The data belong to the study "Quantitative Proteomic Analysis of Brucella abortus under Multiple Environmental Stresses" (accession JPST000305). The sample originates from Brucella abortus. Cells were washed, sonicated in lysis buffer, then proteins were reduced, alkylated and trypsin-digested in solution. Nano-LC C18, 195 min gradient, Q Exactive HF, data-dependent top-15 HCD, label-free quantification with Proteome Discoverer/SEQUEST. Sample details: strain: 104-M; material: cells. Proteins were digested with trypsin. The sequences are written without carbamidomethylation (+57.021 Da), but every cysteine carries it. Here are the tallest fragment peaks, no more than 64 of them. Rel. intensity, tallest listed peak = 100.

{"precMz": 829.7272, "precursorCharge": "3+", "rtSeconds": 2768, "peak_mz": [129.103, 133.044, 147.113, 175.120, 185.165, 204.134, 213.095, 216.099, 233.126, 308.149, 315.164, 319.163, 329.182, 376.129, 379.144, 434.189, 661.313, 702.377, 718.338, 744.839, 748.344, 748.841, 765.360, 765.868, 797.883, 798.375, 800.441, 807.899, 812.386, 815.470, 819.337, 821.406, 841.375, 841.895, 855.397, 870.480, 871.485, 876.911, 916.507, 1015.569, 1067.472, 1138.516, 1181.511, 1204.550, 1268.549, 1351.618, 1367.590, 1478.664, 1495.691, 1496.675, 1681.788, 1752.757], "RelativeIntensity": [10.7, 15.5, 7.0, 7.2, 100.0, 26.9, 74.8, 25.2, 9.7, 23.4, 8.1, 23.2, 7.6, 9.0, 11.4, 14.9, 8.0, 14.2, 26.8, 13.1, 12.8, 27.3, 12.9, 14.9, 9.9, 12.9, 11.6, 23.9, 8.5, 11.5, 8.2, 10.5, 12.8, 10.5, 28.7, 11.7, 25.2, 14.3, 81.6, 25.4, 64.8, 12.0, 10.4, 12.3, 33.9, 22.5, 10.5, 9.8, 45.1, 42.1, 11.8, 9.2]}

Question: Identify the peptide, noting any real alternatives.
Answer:
1. LVSGACFASVGAVSNPDHGNIN[Deamidated]DGK, 95%

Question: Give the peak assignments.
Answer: 129.103 = y1-H2O; 133.044 = C(cam) immonium; 147.113 = y1; 185.165 = a2; 204.134 = y2; 216.099 = SGA internal; 315.164 = VSGA internal; 319.163 = y3; 376.129 = SGAC internal; 379.144 = ACF internal; 434.189 = y4; 661.313 = y6; 718.338 = y7; 748.344 = y15²⁺; 797.883 = y16²⁺; 855.397 = y8; 876.911 = y18²⁺; 1067.472 = y10; 1181.511 = y11; 1268.549 = y12; 1478.664 = y15-NH3; 1495.691 = y15; 1681.788 = y17

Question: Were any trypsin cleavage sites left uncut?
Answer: None.

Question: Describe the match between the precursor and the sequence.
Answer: Calculated m/z 829.7238 implies an error of +4.1 ppm.